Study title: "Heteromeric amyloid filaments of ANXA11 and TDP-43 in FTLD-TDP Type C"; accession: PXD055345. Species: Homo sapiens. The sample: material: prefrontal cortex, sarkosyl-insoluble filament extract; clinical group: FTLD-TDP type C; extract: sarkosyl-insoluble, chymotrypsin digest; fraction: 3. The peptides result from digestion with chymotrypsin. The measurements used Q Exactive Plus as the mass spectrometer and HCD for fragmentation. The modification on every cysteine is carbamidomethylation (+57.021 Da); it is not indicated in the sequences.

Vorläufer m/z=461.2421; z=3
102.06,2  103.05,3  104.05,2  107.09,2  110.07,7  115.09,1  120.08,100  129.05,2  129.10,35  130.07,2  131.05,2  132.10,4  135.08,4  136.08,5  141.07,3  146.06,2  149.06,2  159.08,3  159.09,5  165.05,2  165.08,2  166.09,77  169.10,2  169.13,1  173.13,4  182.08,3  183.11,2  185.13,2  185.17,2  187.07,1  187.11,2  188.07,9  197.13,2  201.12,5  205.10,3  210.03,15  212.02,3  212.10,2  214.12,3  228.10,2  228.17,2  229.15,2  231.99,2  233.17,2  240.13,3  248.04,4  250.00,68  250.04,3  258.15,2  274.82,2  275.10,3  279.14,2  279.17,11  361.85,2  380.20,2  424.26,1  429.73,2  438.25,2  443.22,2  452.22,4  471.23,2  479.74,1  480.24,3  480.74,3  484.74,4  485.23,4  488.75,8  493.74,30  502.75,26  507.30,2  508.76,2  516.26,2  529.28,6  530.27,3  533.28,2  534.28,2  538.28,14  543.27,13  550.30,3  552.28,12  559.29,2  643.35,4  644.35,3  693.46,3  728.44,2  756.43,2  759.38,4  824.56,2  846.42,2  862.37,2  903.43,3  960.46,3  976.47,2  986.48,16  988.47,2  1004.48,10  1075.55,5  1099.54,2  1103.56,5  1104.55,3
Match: KIRDMDSGTVLF
P(correct): 0.99
Modifications: none
Elemental formula: C60H100N16O19S
Theoretical neutral mass: 1380.7071 Da
Share of listed intensity explained: 52%
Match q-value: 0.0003
Protein: Protein unc-119 homolog A (UNC119, Q13432)
Location: 92-103
Neutral mass: 1380.704 Da
Order not shown by the fragments: K1-D6, S7-G8
Fragment ions:
  104.05 imm M
  120.08 imm F
  141.07 GT-H2O internal
  159.08 GT internal
  166.09 y1
  173.13 TV-CO internal
  183.11 TV-H2O internal
  201.12 TV internal
  240.13 GTV-H2O internal
  258.15 GTV internal
  279.17 y2
  380.20 b6 2+
  443.22 b8-H2O 2+
  452.22 b8 2+
  493.74 b9-H2O 2+
  502.75 b9 2+
  516.26 IRDM internal
  543.27 b10-H2O 2+
  552.28 b10 2+
  759.38 b6
  903.43 b8
  986.48 b9-H2O
  1004.48 b9
  1075.55 a10
  1103.56 b10